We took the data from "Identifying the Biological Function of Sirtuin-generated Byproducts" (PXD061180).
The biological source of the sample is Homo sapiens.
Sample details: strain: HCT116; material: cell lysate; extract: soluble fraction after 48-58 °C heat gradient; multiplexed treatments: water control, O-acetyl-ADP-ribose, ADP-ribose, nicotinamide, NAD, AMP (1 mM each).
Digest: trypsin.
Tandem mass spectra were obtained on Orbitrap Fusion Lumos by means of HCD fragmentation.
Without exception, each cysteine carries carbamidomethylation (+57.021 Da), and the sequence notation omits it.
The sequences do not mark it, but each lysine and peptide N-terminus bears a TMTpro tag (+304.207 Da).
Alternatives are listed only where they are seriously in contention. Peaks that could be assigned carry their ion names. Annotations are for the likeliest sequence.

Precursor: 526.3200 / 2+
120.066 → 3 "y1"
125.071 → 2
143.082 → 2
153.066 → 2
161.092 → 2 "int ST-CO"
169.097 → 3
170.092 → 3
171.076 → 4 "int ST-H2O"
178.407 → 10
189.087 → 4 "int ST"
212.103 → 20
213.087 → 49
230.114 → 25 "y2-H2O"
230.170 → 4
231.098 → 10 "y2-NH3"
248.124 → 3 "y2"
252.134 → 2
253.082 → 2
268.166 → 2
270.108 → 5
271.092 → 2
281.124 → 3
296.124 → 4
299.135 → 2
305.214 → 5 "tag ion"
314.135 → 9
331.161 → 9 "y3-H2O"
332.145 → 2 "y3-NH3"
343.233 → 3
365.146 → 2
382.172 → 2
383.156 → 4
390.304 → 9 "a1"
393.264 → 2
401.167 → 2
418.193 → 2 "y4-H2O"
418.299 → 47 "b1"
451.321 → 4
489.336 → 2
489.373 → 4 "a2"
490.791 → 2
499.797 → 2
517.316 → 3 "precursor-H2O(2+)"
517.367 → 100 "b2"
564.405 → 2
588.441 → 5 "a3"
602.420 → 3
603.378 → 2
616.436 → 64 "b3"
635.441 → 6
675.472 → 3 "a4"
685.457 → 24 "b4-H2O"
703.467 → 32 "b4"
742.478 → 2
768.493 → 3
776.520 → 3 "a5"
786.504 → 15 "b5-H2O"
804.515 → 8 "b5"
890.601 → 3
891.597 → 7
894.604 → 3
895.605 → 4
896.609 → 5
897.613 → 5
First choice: LVVSTQT
P(correct): 99%
Alternatives: n/a
Precursor mass error: +0.8 ppm; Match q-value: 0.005; Taxon: Bos taurus; Observed mass: 1050.625 Da; Cleavage: one end was not made by the enzyme